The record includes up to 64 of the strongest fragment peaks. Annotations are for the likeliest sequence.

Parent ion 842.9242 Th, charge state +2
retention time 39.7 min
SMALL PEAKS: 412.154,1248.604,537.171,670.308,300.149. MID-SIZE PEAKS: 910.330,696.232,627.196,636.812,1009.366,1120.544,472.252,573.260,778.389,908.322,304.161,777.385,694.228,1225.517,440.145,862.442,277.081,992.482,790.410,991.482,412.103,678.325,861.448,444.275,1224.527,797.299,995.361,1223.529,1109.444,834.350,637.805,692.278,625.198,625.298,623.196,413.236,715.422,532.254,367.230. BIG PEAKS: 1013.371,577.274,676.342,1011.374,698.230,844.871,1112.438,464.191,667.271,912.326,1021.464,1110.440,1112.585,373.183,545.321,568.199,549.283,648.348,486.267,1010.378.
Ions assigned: 444.275 y4, 545.321 y5, 715.422 y7, 1112.585 y11, 636.812 y12(2+), 778.389 y15(2+), 300.149 b3, 413.236 b4, 573.260 b5, 670.308 b6, 1224.527 b12-NH3
Best hit: ELGIC(+57.02)PNDAAVTPISK
Posterior probability: 0.80
Could also be: none

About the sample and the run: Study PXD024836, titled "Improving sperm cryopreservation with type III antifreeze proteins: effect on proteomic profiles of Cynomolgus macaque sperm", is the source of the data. Recorded for this sample: organism: Macaca fascicularis; material: sperm. The protease used was trypsin. These spectra were measured on timsTOF Pro.